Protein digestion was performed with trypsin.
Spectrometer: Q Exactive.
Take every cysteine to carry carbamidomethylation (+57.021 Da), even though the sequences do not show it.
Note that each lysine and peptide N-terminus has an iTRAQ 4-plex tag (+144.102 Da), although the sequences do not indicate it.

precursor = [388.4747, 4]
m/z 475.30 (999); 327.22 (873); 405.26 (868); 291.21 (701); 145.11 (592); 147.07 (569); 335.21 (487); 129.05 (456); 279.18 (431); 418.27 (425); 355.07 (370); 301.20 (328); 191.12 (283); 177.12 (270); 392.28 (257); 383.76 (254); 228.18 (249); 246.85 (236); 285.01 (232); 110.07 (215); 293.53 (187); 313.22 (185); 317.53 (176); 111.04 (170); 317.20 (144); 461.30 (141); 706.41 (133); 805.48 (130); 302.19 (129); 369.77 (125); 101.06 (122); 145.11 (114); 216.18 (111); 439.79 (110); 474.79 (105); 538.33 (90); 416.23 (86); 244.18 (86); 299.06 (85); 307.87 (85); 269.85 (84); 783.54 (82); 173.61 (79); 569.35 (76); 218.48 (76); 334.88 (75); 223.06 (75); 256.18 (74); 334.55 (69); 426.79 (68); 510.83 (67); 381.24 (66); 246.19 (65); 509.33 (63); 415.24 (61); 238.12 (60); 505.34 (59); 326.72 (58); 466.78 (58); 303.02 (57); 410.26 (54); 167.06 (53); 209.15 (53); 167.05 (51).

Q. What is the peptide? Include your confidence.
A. VHKIS[Phospho]NVNK
Match confidence: 99%

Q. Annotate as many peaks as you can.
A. 110.07 H immonium, 145.11 tag ion, 191.12 b2++, 216.18 a1, 218.48 b3+++, 244.18 b1, 256.18 b4+++, 291.21 y1, 327.22 b3++, 381.24 b2, 383.76 b4++, 405.26 y2, 418.27 b5-H3PO4++, 475.30 b6-H3PO4++

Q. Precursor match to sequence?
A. Calculated m/z: 388.4750; error: -0.6 ppm.

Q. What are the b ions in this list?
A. b1, b2, b3 and b4.

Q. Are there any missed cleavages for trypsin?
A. Yes; the enzyme missed 1, after K3.

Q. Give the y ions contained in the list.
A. y1 and y2.